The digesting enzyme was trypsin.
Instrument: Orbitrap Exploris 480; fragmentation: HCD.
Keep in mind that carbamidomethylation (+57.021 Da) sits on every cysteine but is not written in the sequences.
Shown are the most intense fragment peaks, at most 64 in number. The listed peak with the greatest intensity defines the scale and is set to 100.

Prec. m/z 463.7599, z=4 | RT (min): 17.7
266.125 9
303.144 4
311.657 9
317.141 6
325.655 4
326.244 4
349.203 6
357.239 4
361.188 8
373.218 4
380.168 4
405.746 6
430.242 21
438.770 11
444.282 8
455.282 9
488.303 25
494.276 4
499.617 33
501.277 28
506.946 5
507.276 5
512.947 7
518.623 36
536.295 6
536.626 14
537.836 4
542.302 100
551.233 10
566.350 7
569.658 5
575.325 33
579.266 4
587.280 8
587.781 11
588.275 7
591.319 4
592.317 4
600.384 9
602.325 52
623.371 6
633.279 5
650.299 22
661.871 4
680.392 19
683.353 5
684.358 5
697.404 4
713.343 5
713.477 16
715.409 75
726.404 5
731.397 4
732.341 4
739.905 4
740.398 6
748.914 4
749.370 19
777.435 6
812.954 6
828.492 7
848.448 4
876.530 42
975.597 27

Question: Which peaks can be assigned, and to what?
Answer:
int. AGH: 266.125
y6++: 357.239
int. AGHN: 380.168
y7++: 438.770
y4: 444.282
y8++: 488.303
y13+++: 499.617
y14+++: 518.623
y9++: 537.836
y15+++: 542.302
y10++: 566.350
y16+++: 575.325
y5: 600.384
y11++: 623.371
y12++: 680.392
y13++: 748.914
y14++: 777.435
y15++: 812.954
y7: 876.530
y8: 975.597

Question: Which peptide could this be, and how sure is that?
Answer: GAVAGHNNGVVYIRPSIK
Posterior probability: 99%
Alternative assignments: none
Probable second peptide in the scan: VLLTAGPTR/2 at m/z 464.28, with b3 326.244, y3 373.218, y4 430.242, y5 501.277, y6 602.325, y7 715.409, y8 828.492